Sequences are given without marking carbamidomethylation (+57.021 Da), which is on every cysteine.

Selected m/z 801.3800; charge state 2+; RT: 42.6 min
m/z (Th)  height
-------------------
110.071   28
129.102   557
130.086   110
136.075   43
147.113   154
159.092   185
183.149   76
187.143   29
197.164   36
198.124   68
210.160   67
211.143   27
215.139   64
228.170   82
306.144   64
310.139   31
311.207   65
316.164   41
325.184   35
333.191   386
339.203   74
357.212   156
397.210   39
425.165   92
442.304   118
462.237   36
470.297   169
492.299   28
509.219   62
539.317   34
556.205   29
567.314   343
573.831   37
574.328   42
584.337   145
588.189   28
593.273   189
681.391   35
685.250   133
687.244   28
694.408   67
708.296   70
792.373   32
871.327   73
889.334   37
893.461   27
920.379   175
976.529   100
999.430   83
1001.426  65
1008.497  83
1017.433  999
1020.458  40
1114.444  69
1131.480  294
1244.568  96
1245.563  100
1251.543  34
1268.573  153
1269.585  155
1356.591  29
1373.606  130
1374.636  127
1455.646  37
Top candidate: KVEINPPDDMEWK with an M+1 precursor - good, 90%
Mods: none; Calculated mass: 1599.7603 Da; Backbone bonds with an ion: 10 of 12; Organism: Homo sapiens; Precursor neutral mass: 1600.745 Da (M+1 peak); Order not fixed by the main ion series: K1-V2, P7-D8
What each peak is:
* 1017.433 = y8
* 129.102 = y1-H2O
* 333.191 = y2
* 567.314 = b5-NH3
* 1131.480 = y9
* 593.273 = y4
* 159.092 = immonium W
* 920.379 = y7
* 470.297 = b4
* 357.212 = b3
* 1269.585 = b11 M+1
* 147.113 = y1
* 1268.573 = b11
* 584.337 = b5
* 685.250 = internal-PPDDME
* 1373.606 = y11
* 442.304 = a4
* 130.086 = y1-NH3
* 1245.563 = y10 M+1
* 1244.568 = y10
* 425.165 = internal-PPDD
* 999.430 = y8-H2O
* 1008.497 = b9
* 228.170 = b2
* 339.203 = b3-H2O
* 708.296 = y5
* 1114.444 = y9-NH3
* 210.160 = b2-H2O
* 509.219 = y8(2+)
* 316.164 = y2-NH3
* 1455.646 = y12-NH3
* 462.237 = y3
* 681.391 = b6
* 325.184 = internal-INP
* 1251.543 = b11-NH3
* 792.373 = precursor-NH3(2+)
* 310.139 = internal-PPD
* 556.205 = internal-PPDDM
* 893.461 = b8
* 211.143 = b2-NH3

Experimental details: The sample material stems from Homo sapiens. Digestion was done with trypsin. Note that fragmentation was by HCD.